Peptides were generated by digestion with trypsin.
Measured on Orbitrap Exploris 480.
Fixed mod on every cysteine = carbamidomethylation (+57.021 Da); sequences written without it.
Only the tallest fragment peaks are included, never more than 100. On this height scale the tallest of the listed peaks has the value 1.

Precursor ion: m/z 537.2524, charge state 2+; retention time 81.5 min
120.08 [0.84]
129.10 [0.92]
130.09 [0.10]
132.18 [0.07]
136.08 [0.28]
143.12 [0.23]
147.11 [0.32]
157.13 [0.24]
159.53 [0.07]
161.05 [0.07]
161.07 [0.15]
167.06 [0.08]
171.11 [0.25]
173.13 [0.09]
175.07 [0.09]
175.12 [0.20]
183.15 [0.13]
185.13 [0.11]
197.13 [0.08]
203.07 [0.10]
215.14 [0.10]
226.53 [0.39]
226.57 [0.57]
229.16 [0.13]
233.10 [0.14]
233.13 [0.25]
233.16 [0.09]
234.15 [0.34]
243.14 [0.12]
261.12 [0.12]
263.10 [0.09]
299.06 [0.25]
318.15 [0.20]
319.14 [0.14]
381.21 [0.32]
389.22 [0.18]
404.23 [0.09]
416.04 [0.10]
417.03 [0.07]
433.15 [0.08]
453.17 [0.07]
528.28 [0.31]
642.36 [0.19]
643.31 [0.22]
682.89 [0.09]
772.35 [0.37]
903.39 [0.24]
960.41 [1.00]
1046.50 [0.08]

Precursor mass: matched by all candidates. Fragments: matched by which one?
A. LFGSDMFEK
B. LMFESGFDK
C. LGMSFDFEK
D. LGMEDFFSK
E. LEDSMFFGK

Select D (LGMEDFFSK).

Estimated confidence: almost certain, 99%
Fragment annotation:
ion	m/z
imm. F	120.08
y1-H2O	129.10
y1-NH3	130.09
a2	143.12
y1	147.11
b2	171.11
y2	234.15
int(DF)	263.10
y3	381.21
y4	528.28
y5	643.31
y6	772.35
y7	903.39
y8	960.41